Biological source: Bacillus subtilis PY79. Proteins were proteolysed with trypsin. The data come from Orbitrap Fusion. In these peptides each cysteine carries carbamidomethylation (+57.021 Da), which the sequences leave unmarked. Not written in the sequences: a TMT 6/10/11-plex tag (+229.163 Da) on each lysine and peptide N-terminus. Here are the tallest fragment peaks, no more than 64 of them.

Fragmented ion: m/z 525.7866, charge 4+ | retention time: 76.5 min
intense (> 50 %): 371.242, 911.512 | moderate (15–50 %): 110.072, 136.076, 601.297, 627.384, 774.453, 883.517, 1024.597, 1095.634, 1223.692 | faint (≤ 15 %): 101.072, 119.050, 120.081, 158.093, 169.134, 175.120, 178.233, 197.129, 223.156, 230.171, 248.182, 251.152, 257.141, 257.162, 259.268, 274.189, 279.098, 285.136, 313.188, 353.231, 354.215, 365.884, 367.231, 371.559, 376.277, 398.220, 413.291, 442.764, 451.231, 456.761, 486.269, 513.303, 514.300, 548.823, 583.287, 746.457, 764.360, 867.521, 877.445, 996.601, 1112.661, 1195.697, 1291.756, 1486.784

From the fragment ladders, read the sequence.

The precursor ion (m/z 525.7866, charge 4+) has a neutral mass of 2099.117 Da.

y-ion series, C-terminus onward, starting at 19.018 (water plus a proton):
y1 175.120: +156.102 = R
y2 274.189: +99.069 = V
y3 371.242: +97.053 = P
y4 486.269: +115.027 = D
y5 601.297: +115.028 = D
y6 764.360: +163.063 = Y
y7 877.445: +113.085 = L/I
Subtracting the last y ion from MH+: 1222.68 = unidentified residues

b-ion ladder, read starting at the N-terminus, from a single proton (1.007):
b1 367.231: +366.224 = H with the terminal +229.16
b2 514.300: +147.069 = F
b3 627.384: +113.084 = L/I
b4 774.453: +147.069 = F
b5 911.512: +137.059 = H
b6 1024.597: +113.085 = L/I
b7 1095.634: +71.037 = A
b8 1223.692: +128.058 = Q

The peptide matched here is HFLFHIAQLYDDPVR; its mass is calculated as 2099.116 Da. The steps do not tell L from I, so the letters chosen there are not shown by the ladders.

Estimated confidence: near certain
Identified fragments: {"101.072": "imm(Q)", "110.072": "imm(H)", "120.081": "imm(F)", "136.076": "imm(Y)", "158.093": "y1-17", "169.134": "int PV-28", "175.120": "y1", "197.129": "int PV", "223.156": "int HI-28", "230.171": "tag ion", "251.152": "int HI", "257.141": "int FH-28", "257.162": "y2-17", "274.189": "y2", "279.098": "int YD", "285.136": "int FH", "313.188": "int IAQ", "353.231": "y3-18", "354.215": "y3-17", "365.884": "b7(3+)", "367.231": "b1", "371.242": "y3", "398.220": "int LFH", "486.269": "y4", "514.300": "b2", "583.287": "y5-18", "601.297": "y5", "627.384": "b3", "746.457": "a4", "764.360": "y6", "774.453": "b4", "877.445": "y7", "883.517": "a5", "911.512": "b5", "996.601": "a6", "1024.597": "b6", "1095.634": "b7", "1195.697": "a8", "1223.692": "b8"}